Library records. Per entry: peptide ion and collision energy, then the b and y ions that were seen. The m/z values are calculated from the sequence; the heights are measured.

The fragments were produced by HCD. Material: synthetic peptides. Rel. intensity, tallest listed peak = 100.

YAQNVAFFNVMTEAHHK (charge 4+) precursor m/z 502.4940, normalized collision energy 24
147.11	3	y(1)
235.11	4	b(2)
284.17	5	y(2)
361.68	2	y(6)++
363.17	6	b(3)
405.20	3	y(10)+++
421.23	3	y(3)
427.20	7	y(7)++
454.22	9	y(11)+++
476.74	8	y(8)++
477.21	34	b(4)
492.27	3	y(4)
533.76	28	y(9)++
576.28	35	b(5)
607.29	47	y(10)++
621.31	4	y(5)
647.31	10	b(6)
680.83	100	y(11)++
716.35	47	y(12)++
722.36	13	y(6)
794.38	3	b(7)
853.40	19	y(7)
952.47	5	y(8)
1066.51	6	y(9)
1213.58	1	y(10)

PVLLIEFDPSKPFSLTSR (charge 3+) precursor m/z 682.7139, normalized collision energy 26
175.12	4	y(1)
197.13	42	b(2)
310.21	32	b(3)
404.22	9	y(7)++
423.30	22	b(4)
468.27	4	y(8)++
536.38	10	b(5)
560.31	40	y(10)++
563.31	1	y(5)
617.82	6	y(11)++
665.42	7	b(6)
691.36	18	y(12)++
710.38	1	y(6)
755.88	34	y(13)++
807.44	31	y(7)
812.42	57	y(14)++
868.96	52	y(15)++
925.51	100	y(16)++
927.52	15	b(8)
975.04	11	y(17)++
1111.60	2	b(10)
1119.62	5	y(10)

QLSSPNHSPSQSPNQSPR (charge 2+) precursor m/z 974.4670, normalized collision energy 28
272.17	9	y(2)
698.36	28	y(6)
764.37	32	b(7)
766.86	70	y(14)++
810.38	12	y(15)++
851.40	49	b(8)
853.90	37	y(16)++
948.45	10	b(9)
1097.53	100	y(10)
1184.57	54	y(11)

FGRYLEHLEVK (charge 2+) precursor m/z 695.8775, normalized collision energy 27
147.11	8	y(1)
246.18	25	y(2)
361.20	2	b(3)
375.22	9	y(3)
452.23	17	b(7)++
488.31	7	y(4)
508.77	16	b(8)++
524.26	1	b(4)
573.29	100	b(9)++
593.83	1	y(9)++
622.82	53	b(10)++
625.37	7	y(5)
637.35	3	b(5)
754.41	1	y(6)
766.39	13	b(6)
903.45	10	b(7)
1016.53	11	b(8)
1030.56	3	y(8)
1145.57	21	b(9)
1244.64	4	b(10)

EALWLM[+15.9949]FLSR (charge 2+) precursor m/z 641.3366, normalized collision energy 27
175.12	5	y(1)
201.09	41	b(2)
262.15	23	y(2)
314.17	23	b(3)
335.17	1	y(5)++
375.24	10	y(3)
391.72	4	y(6)++
484.75	33	y(7)++
500.25	12	b(4)
522.30	23	y(4)
541.30	23	y(8)++
576.82	1	y(9)++
613.33	5	b(5)
669.34	60	y(5)
760.37	2	b(6)
782.42	100	y(6)
907.44	2	b(7)
968.50	67	y(7)
1020.52	2	b(8)
1081.59	12	y(8)
1152.62	1	y(9)

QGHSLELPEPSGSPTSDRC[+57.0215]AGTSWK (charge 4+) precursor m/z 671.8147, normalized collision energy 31
147.11	15	y(1)
261.14	18	y(4)++
326.66	4	b(6)++
333.19	10	y(2)
383.20	4	b(7)++
410.18	4	b(4)
420.22	4	y(3)
431.72	6	b(8)++
523.26	6	b(5)
565.26	50	y(16)+++
652.30	27	b(6)
660.31	5	b(13)++
683.31	22	y(12)++
726.83	6	y(13)++
755.34	35	y(14)++
765.39	56	b(7)
798.86	41	y(15)++
847.38	100	y(16)++
860.39	5	b(17)++
960.43	8	y(18)++
991.48	13	b(9)
1365.62	5	y(12)

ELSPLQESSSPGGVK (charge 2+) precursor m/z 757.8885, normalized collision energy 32
147.11	6	y(1)
243.13	19	b(2)
246.18	3	y(2)
303.20	3	y(3)
330.17	6	b(3)
359.69	1	y(8)++
360.22	2	y(4)
427.22	2	b(4)
457.28	40	y(5)
488.24	6	y(10)++
540.30	3	b(5)
544.31	13	y(6)
544.78	4	y(11)++
593.31	100	y(12)++
631.34	17	y(7)
636.83	37	y(13)++
668.36	2	b(6)
718.37	48	y(8)
797.40	1	b(7)
847.42	59	y(9)
884.44	1	b(8)
975.47	54	y(10)
1088.56	17	y(11)
1185.61	42	y(12)
1272.64	15	y(13)

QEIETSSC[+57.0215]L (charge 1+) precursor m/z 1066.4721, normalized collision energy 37
258.11	100	b(2)
292.13	30	y(2)
371.19	36	b(3)
500.24	8	b(4)

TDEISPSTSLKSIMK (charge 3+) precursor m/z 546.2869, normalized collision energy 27
147.11	7	y(1)
217.08	36	b(2)
278.15	3	y(2)
346.12	23	b(3)
403.74	1	y(7)++
459.21	3	b(4)
478.27	9	y(4)
497.78	3	y(9)++
546.31	100	y(10)++
589.83	81	y(11)++
606.36	2	y(5)
646.37	26	y(12)++
710.89	44	y(13)++
719.45	1	y(6)
768.40	16	y(14)++
806.48	4	y(7)
907.53	4	y(8)
994.56	5	y(9)
1091.61	9	y(10)
1178.64	4	y(11)

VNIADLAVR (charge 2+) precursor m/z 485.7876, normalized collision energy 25
175.12	4	y(1)
214.12	100	b(2)
229.66	1	y(4)++
274.19	3	y(2)
287.17	1	y(5)++
322.69	1	y(6)++
327.20	19	b(3)
345.22	10	y(3)
379.23	4	y(7)++
398.24	3	b(4)
436.25	3	y(8)++
458.31	16	y(4)
513.27	1	b(5)
573.34	44	y(5)
626.35	1	b(6)
644.37	73	y(6)
697.39	1	b(7)
757.46	46	y(7)
796.46	1	b(8)
871.50	11	y(8)